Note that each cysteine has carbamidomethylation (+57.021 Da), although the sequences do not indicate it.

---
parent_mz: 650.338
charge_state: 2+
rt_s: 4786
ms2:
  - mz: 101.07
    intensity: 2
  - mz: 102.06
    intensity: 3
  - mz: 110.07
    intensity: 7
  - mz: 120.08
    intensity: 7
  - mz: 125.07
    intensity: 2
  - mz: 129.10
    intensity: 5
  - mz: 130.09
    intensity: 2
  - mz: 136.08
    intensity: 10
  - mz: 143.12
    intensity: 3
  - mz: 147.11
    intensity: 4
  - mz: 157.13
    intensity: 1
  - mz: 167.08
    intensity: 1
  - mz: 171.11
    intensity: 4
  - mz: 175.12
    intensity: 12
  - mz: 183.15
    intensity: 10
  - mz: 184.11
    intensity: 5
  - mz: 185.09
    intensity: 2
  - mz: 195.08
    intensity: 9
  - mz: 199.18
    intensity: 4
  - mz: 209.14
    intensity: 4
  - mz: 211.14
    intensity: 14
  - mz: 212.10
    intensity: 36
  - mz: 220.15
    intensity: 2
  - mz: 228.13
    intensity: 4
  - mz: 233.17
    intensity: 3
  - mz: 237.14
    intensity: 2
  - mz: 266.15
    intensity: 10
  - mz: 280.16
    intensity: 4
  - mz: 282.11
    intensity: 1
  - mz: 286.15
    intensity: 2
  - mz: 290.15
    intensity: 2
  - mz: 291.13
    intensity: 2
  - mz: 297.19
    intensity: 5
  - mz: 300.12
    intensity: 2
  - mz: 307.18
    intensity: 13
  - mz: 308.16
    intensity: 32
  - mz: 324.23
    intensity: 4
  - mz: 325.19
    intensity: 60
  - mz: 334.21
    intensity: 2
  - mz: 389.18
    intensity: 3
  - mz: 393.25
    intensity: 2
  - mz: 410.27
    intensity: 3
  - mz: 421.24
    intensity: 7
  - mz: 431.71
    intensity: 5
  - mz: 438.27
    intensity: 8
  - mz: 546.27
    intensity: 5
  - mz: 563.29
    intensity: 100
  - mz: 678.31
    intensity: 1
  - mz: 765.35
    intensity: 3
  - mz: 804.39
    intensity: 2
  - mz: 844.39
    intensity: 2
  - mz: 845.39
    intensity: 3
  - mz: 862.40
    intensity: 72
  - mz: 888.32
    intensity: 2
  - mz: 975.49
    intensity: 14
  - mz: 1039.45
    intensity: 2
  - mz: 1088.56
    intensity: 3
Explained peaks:
- imm Q, 101.07
- imm Y, 136.08
- internal-PS-H2O, 167.08
- y(1), 175.12
- internal-PI-CO, 183.15
- a(2), 184.11
- internal-PS, 185.09
- b(2)-NH3, 195.08
- internal-PI, 211.14
- b(2), 212.10
- internal-PSD-H2O, 282.11
- y(2)-NH3, 286.15
- a(3), 297.19
- internal-PSD, 300.12
- b(3)-H2O, 307.18
- b(3)-NH3, 308.16
- internal-PIL, 324.23
- b(3), 325.19
- internal-PYQ, 389.18
- a(4), 410.27
- b(4)-NH3, 421.24
- y(7)++, 431.71
- b(4), 438.27
- y(4)-NH3, 546.27
- y(4), 563.29
- y(5), 678.31
- y(6), 765.35
- y(7), 862.40
- y(8), 975.49
- y(9), 1088.56
Proposed sequence: NPILPSDPYQR
Match probability: 65%
Competing matches: NPLLPSDPYQR (30%)

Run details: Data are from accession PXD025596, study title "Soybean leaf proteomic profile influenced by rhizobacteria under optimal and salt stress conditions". Organism(s): Glycine max. The sample: material: leaf; setting: growth chamber, vermiculite; time: 28 days after planting. The proteins had been digested by trypsin. For these measurements the instrument was Q Exactive HF.